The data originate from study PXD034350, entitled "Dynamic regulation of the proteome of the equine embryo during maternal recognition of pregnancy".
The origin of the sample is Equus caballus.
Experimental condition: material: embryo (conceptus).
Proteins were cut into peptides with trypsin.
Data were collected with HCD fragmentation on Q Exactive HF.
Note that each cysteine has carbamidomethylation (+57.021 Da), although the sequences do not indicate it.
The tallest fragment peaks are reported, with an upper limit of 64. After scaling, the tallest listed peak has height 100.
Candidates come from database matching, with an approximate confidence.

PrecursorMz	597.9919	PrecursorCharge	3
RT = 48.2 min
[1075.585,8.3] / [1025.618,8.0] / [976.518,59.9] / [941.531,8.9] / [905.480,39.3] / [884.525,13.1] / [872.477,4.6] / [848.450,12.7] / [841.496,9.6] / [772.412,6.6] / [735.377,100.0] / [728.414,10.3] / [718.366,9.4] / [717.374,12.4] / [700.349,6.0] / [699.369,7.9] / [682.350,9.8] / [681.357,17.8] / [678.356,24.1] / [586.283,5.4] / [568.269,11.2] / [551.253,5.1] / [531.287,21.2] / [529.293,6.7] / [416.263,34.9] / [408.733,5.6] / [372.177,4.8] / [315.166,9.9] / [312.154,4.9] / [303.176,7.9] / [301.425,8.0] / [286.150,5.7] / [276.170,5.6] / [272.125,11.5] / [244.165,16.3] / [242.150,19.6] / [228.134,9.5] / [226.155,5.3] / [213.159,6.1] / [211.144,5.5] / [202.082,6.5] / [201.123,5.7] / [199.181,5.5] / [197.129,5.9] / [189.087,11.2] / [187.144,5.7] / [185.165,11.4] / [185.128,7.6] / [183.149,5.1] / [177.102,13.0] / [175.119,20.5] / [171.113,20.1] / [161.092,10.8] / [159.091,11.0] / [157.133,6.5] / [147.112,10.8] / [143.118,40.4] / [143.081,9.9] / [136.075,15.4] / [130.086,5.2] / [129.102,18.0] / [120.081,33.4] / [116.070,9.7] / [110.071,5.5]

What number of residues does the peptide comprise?
Number of residues: 17.

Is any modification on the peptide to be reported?
No reportable modification.

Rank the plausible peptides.
STTLSNLVAGLGFDLQR
Confidence: confident

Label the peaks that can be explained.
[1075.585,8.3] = y10 / [1025.618,8.0] = none / [976.518,59.9] = y9 / [941.531,8.9] = none / [905.480,39.3] = y8 / [884.525,13.1] = none / [872.477,4.6] = none / [848.450,12.7] = none / [841.496,9.6] = none / [772.412,6.6] = none / [735.377,100.0] = y6 / [728.414,10.3] = none / [718.366,9.4] = none / [717.374,12.4] = b7 / [700.349,6.0] = b7-NH3 / [699.369,7.9] = b7-H2O / [682.350,9.8] = none / [681.357,17.8] = none / [678.356,24.1] = y5 / [586.283,5.4] = b6-H2O / [568.269,11.2] = none / [551.253,5.1] = none / [531.287,21.2] = y4 / [529.293,6.7] = y10-H2O++ / [416.263,34.9] = y3 / [408.733,5.6] = none / [372.177,4.8] = none / [315.166,9.9] = int. LSN / [312.154,4.9] = none / [303.176,7.9] = y2 / [301.425,8.0] = none / [286.150,5.7] = y2-NH3 / [276.170,5.6] = none / [272.125,11.5] = b3-H2O / [244.165,16.3] = none / [242.150,19.6] = int. LQ / [228.134,9.5] = int. NL / [226.155,5.3] = none / [213.159,6.1] = int. LV / [211.144,5.5] = none / [202.082,6.5] = int. SN / [201.123,5.7] = int. LS / [199.181,5.5] = none / [197.129,5.9] = none / [189.087,11.2] = b2 / [187.144,5.7] = none / [185.165,11.4] = int. LV-CO / [185.128,7.6] = none / [183.149,5.1] = none / [177.102,13.0] = none / [175.119,20.5] = y1 / [171.113,20.1] = int. VA / [161.092,10.8] = a2 / [159.091,11.0] = none / [157.133,6.5] = none / [147.112,10.8] = none / [143.118,40.4] = int. VA-CO / [143.081,9.9] = none / [136.075,15.4] = none / [130.086,5.2] = none / [129.102,18.0] = none / [120.081,33.4] = imm. F / [116.070,9.7] = none / [110.071,5.5] = none